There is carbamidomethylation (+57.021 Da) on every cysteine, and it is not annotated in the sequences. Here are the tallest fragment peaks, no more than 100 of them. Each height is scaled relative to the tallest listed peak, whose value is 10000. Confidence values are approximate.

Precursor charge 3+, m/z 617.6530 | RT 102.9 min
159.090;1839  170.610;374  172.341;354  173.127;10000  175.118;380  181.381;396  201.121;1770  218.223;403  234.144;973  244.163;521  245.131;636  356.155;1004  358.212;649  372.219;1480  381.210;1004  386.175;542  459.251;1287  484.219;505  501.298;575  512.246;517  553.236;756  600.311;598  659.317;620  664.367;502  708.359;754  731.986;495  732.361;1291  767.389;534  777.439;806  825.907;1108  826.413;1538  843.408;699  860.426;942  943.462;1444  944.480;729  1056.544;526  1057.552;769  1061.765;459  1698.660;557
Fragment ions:
  173.127 a2
  201.121 b2
  234.144 y2
  381.210 y3
  512.246 y4
  659.317 y5
  825.907 y14^2
  826.413 y14^2+i
  943.462 y8
  1056.544 y9
Peptide call: SITVEQHIGNIFMFSK, 90%
PTMs: none
Monoisotopic mass: 1849.9397 Da
Mass error: -1.3 ppm
Backbone bonds with an ion: 7 of 15
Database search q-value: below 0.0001
Precursor neutral mass: 1849.937 Da
Stretches of unproven order: S1-I2, T3-H7, G9-I11, S15-K16

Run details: Sample source (organism): Homo sapiens. Digestion of the proteins employed trypsin. Spectrometer: Orbitrap Fusion Lumos.